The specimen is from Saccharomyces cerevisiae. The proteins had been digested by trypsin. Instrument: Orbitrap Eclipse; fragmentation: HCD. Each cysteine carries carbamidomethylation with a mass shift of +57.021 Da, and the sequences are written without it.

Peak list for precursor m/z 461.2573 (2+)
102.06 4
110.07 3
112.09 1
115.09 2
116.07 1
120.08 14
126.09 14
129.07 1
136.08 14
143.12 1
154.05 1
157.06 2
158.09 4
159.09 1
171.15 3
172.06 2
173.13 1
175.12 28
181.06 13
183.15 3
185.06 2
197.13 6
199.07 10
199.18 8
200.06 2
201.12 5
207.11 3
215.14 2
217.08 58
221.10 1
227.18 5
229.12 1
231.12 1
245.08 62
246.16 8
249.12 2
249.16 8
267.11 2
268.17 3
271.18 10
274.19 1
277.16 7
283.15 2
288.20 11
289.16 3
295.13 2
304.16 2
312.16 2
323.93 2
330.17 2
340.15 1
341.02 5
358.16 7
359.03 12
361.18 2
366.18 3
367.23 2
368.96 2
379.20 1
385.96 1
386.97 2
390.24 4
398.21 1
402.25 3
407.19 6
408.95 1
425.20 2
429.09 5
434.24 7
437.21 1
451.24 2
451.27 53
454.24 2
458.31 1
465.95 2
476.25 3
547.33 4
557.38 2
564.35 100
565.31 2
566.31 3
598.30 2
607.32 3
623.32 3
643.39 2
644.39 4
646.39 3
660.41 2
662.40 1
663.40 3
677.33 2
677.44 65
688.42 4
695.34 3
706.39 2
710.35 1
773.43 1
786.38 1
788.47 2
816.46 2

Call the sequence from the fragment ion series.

At charge 2+, a precursor m/z of 461.2573 gives a neutral mass of 920.500 Da.

We read the y series from the C-terminus, starting from water plus a proton (19.018):
y1 175.12: +156.10 = R
y2 288.20: +113.08 = L/I
y3 451.27: +163.07 = Y
y4 564.35: +113.08 = L/I
y5 677.44: +113.09 = L/I
Spacing between the final y ion and MH+: 244.07 = a gap consistent with D + E

b ions in order from the N-terminus, measured from a proton (1.007):
b2 245.08: +244.07 = a gap consistent with D + E, or M(+15.99) + P
b3 358.16: +113.08 = L/I

Partial sequence: [gap 244.07]LLYLR. L = Leu or Ile.

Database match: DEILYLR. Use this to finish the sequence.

244.07 = DE (calculated 244.070)
The peptide's calculated mass is 920.497 Da.

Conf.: 0.95
Annotation: 102.06 is imm(E), 112.09 is imm(R-17), 136.08 is imm(Y), 158.09 is y1-17, 175.12 is y1, 199.18 is internal IL-28, 217.08 is a2, 227.18 is internal IL, 245.08 is b2, 249.16 is internal LY-28, 271.18 is y2-17, 277.16 is internal LY, 288.20 is y2, 330.17 is a3, 340.15 is b3-18, 358.16 is b3, 390.24 is internal ILY, 434.24 is y3-17, 451.27 is y3, 547.33 is y4-17, 564.35 is y4, 660.41 is y5-17, 677.44 is y5, 788.47 is y6-18